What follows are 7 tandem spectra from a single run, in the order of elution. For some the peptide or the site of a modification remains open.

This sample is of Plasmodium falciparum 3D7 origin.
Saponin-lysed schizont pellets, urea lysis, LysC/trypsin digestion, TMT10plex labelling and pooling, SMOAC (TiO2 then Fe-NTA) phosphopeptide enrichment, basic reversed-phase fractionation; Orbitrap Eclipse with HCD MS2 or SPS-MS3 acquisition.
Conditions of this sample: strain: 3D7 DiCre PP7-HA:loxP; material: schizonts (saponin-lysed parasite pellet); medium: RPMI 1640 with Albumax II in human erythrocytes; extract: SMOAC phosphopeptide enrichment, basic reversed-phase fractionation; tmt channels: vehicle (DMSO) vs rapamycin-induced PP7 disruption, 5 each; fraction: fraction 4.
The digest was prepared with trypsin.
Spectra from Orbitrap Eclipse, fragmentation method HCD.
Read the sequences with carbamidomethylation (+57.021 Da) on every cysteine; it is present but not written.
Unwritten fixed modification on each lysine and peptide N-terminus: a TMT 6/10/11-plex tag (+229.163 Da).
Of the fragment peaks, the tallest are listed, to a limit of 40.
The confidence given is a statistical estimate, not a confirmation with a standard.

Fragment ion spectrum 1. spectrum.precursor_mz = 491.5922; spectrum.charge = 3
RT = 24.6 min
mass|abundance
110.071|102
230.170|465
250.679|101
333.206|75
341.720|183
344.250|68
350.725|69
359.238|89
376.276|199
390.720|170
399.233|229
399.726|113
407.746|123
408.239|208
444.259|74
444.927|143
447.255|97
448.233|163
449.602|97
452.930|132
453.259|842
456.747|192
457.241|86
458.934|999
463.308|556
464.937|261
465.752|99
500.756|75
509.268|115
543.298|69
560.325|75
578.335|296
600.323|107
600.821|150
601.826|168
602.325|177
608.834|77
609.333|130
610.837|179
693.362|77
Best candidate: RRGT[+79.9663]DDSK [confident]
Share of listed intensity explained: 43%
Fragment matches:
* 376.276 = y1+
* 463.308 = y2+
* 578.335 = y3+
* 693.362 = y4+
* 560.325 = y3-H2O+
* 341.720 = b4-H3PO4++
* 399.233 = b5-H3PO4++
* 456.747 = b6-H3PO4++
* 458.934 = prec-H3PO4+++
* 230.170 = whole tag

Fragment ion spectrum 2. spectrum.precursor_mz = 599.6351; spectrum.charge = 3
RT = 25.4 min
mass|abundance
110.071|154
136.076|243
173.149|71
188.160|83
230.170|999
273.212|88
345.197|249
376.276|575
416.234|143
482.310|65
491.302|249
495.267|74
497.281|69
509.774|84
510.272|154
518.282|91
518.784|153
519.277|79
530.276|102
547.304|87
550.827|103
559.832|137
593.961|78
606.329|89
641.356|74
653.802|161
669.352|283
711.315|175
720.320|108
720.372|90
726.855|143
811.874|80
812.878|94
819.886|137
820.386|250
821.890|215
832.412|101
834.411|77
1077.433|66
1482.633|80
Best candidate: DANRYNNNDDK [confident]
Share of listed intensity explained: 59%
Fragment matches:
* 376.276 = y1+
* 491.302 = y2+
* 606.329 = y3+
* 720.372 = y4+
* 834.411 = y5+
* 726.855 = y10++
* 345.197 = b1+
* 416.234 = b2+
* 530.276 = b3+
* 653.802 = b9++
* 711.315 = b10++
* 669.352 = b4-NH3+
* 832.412 = b5-NH3+
* 593.961 = prec-NH3+++
* 136.076 = immonium Y
* 230.170 = whole tag

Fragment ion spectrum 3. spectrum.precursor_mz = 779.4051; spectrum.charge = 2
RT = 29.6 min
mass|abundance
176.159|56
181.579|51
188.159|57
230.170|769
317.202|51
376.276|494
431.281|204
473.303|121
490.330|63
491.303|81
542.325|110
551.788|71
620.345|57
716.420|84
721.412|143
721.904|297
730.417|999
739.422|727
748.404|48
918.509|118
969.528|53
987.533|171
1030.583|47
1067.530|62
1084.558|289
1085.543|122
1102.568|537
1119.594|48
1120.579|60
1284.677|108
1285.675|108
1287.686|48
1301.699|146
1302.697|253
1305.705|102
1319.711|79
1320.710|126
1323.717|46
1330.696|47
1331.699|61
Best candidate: SRS[+79.9663]GLQEDK [confident]
Share of listed intensity explained: 47%
Fragment matches:
* 376.276 = y1+
* 491.303 = y2+
* 620.345 = y3+
* 748.404 = y4+
* 918.509 = y6+
* 317.202 = b1+
* 473.303 = b2+
* 987.533 = y7-H3PO4+
* 542.325 = b3-H3PO4+
* 969.528 = b7-H3PO4+
* 1084.558 = b8-H3PO4+
* 730.417 = prec-H3PO4++
* 230.170 = whole tag

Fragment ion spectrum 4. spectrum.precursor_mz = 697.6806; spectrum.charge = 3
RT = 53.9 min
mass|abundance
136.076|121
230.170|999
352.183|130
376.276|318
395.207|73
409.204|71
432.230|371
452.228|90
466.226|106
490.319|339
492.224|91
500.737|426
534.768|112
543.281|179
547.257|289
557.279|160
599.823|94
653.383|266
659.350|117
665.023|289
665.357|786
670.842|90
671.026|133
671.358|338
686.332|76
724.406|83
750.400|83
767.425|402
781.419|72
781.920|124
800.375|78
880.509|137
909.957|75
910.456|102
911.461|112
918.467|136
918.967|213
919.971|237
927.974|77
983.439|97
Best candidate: SDDRNNS[+79.9663]LINYNK [confident]
Share of listed intensity explained: 61%
Fragment matches:
* 376.276 = y1+
* 490.319 = y2+
* 653.383 = y3+
* 767.425 = y4+
* 880.509 = y5+
* 432.230 = b2+
* 547.257 = b3+
* 352.183 = b4++
* 409.204 = b5++
* 466.226 = b6++
* 750.400 = y4-NH3+
* 781.419 = y11-H3PO4++
* 686.332 = b4-NH3+
* 800.375 = b5-NH3+
* 500.737 = b7-H3PO4++
* 557.279 = b8-H3PO4++
* 670.842 = b10-H3PO4++
* 665.023 = prec-H3PO4+++
* 136.076 = immonium Y
* 230.170 = whole tag
* 781.920 = y11-H3PO4++ isotope

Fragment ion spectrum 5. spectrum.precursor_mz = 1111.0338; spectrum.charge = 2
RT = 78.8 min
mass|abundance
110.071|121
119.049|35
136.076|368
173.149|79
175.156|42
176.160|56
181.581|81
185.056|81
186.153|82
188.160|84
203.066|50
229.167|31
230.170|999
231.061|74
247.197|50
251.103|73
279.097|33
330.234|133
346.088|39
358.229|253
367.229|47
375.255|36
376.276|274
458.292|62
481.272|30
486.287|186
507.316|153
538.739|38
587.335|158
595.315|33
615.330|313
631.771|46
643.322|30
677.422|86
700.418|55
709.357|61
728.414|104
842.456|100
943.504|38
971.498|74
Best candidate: QQEINEY[+79.9663]SNEGIMK [tentative]; or QQEINEYS[+79.9663]NEGIMK [tentative]
The doubt is over which residue is modified.
Fragment matches (first sequence):
* 376.276 = y1+
* 507.316 = y2+
* 677.422 = y4+
* 358.229 = b1+
* 486.287 = b2+
* 615.330 = b3+
* 728.414 = b4+
* 842.456 = b5+
* 971.498 = b6+
* 330.234 = a1+
* 458.292 = a2+
* 587.335 = a3+
* 700.418 = a4+
* 943.504 = a6+
* 136.076 = immonium Y
* 230.170 = whole tag

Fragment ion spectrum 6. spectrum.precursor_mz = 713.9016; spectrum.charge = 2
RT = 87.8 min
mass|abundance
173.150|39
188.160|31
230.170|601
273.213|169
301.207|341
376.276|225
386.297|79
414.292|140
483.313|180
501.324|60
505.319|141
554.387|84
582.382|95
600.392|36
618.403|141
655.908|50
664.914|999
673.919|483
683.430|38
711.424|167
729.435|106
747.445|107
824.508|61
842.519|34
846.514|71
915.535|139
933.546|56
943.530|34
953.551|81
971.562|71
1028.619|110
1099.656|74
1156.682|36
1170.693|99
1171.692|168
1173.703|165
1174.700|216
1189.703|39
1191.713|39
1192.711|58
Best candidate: AIS[+79.9663]VEIEK [confident]
Share of listed intensity explained: 68%
Fragment matches:
* 376.276 = y1+
* 505.319 = y2+
* 618.403 = y3+
* 747.445 = y4+
* 846.514 = y5+
* 301.207 = b1+
* 414.292 = b2+
* 600.392 = y3-H2O+
* 729.435 = y4-H2O+
* 915.535 = y6-H3PO4+
* 1028.619 = y7-H3PO4+
* 483.313 = b3-H3PO4+
* 582.382 = b4-H3PO4+
* 711.424 = b5-H3PO4+
* 824.508 = b6-H3PO4+
* 953.551 = b7-H3PO4+
* 273.213 = a1+
* 386.297 = a2+
* 664.914 = prec-H3PO4++
* 230.170 = whole tag

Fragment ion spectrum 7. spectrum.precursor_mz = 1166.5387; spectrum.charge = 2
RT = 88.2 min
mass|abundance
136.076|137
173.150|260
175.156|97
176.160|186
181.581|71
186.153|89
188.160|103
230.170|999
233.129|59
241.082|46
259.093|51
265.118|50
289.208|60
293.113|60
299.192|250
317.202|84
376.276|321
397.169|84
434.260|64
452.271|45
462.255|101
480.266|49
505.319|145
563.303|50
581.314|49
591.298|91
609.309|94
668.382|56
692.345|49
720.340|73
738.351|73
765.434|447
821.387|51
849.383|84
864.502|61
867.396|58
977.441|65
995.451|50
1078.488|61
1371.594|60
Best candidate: SYEEEQT[+79.9663]YEVPYEK [fairly confident]; or SYEEEQTY[+79.9663]EVPYEK [doubtful]
The doubt is over which residue is modified.
Share of listed intensity explained: 70%
Fragment matches (first sequence):
* 376.276 = y1+
* 505.319 = y2+
* 668.382 = y3+
* 765.434 = y4+
* 864.502 = y5+
* 317.202 = b1+
* 480.266 = b2+
* 609.309 = b3+
* 738.351 = b4+
* 867.396 = b5+
* 995.451 = b6+
* 462.255 = b2-H2O+
* 591.298 = b3-H2O+
* 720.340 = b4-H2O+
* 849.383 = b5-H2O+
* 977.441 = b6-H2O+
* 1078.488 = b7-H3PO4+
* 289.208 = a1+
* 452.271 = a2+
* 581.314 = a3+
* 241.082 = internal EE-H2O
* 259.093 = internal EE
* 265.118 = internal YE-CO
* 293.113 = internal YE
* 136.076 = immonium Y
* 230.170 = whole tag